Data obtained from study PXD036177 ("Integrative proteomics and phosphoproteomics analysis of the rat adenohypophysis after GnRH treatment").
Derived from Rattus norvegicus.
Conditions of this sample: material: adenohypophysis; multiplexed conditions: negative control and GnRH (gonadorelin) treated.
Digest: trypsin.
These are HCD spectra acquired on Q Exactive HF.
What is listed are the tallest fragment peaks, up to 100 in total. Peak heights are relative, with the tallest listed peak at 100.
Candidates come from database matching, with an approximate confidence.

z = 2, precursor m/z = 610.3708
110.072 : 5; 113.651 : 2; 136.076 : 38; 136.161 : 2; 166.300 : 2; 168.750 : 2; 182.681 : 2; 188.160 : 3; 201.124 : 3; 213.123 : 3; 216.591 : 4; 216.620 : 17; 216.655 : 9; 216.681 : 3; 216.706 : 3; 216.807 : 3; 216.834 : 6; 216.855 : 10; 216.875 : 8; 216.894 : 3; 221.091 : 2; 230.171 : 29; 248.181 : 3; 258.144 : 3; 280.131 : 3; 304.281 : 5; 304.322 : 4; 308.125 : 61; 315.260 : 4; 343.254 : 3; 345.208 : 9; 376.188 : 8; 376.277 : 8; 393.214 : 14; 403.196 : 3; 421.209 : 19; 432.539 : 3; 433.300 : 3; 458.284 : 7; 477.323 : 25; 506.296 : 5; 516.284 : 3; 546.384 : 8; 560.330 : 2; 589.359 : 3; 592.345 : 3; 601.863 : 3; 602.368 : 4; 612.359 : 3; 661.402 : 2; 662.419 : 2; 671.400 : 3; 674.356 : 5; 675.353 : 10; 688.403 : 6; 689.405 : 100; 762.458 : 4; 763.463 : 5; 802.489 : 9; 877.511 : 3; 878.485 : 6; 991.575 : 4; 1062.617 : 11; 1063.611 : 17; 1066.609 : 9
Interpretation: [TMT6plex]-IDTDLGK[TMT6plex], probability 90%
Mods: a TMT 6/10/11-plex tag on the N-terminus and a TMT 6/10/11-plex tag on K7
Chemical formula: C48[13C]8H96N10[15N]2O17
Explained intensity: 14%
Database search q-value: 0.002
Explained peaks:
230.171 → whole tag
376.277 → y_1
546.384 → y_3
458.284 → b_2
674.356 → b_4
315.260 → a_1
602.368 → parent-NH3 2+ 13C
762.458 → y_5
601.863 → parent-NH3 2+
343.254 → b_1
433.300 → y_2
661.402 → y_4